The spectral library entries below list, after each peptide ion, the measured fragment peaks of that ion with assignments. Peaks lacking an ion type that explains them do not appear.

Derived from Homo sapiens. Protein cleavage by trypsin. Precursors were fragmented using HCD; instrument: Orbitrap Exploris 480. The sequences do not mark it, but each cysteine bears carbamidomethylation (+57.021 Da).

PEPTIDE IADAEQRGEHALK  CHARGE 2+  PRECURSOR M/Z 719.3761
110.072;18 imm H
129.103;17 y1-H2O
130.086;9 y1-NH3
147.113;24 y1
157.134;14 a2
185.129;14 b2
260.196;30 y2
300.156;11 b3
331.235;17 y3
468.293;12 y4
469.763;6 y8²⁺
554.263;84 b10²⁺
569.804;37 y10²⁺
589.781;100 b11²⁺
627.316;10 y11²⁺
646.325;34 b12²⁺
662.838;19 y12²⁺
710.370;21 p-H2O²⁺
710.865;30 p-NH3²⁺
970.456;32 b9
1067.552;7 y9
1107.522;21 b10
1150.565;12 a11
1178.546;20 b11
1253.639;7 y11
1291.635;7 b12
Certainty: 99%

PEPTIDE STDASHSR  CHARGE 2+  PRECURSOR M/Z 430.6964
110.071;25 imm H
161.092;43 a2
171.076;31 b2-H2O
175.119;40 y1
189.086;24 b2
262.151;14 y2
286.103;16 b3-H2O
336.658;19 y6²⁺
387.184;25 y7²⁺
486.240;42 y4
557.278;45 y5
672.307;100 y6
Certainty: 99%

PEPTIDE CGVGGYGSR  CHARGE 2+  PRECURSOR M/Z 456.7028
133.043;21 a1
136.075;23 imm Y
175.120;14 y1
218.059;42 b2
289.133;13 a3
317.128;20 b3
319.174;9 y3
447.699;9 p-H2O²⁺
448.192;9 p-NH3²⁺
539.255;12 y5
596.279;100 y6
695.348;19 y7
752.366;21 y8
Certainty: 99%

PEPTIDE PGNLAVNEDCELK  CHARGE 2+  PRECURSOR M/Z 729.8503
129.102;26 y1-H2O
130.087;17 y1-NH3
147.113;29 y1
155.082;30 b2
260.198;17 y2
269.125;91 b3
354.217;41 a4
382.211;33 b4
436.225;20 b5-NH3
453.249;28 b5
549.273;21 y4
907.379;75 y7
1006.448;73 y8
1077.494;100 y9
Certainty: 99%

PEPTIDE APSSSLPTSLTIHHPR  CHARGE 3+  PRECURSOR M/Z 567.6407
110.071;20 imm H
141.102;52 a2
157.097;11 int PS-CO
169.097;27 b2
175.119;14 y1
185.091;15 int PS
272.171;30 y2
286.139;26 int PTS
409.232;25 y3
543.962;27 y15³⁺
544.296;37 y15³⁺ iso1
546.290;37 y4
570.819;10 y10-H2O²⁺
579.822;100 y10²⁺
636.366;14 y11²⁺
659.377;16 y5
723.393;19 y13²⁺
760.425;27 y6
766.910;47 y14²⁺
1061.581;12 y9
1158.645;45 y10
Certainty: 99%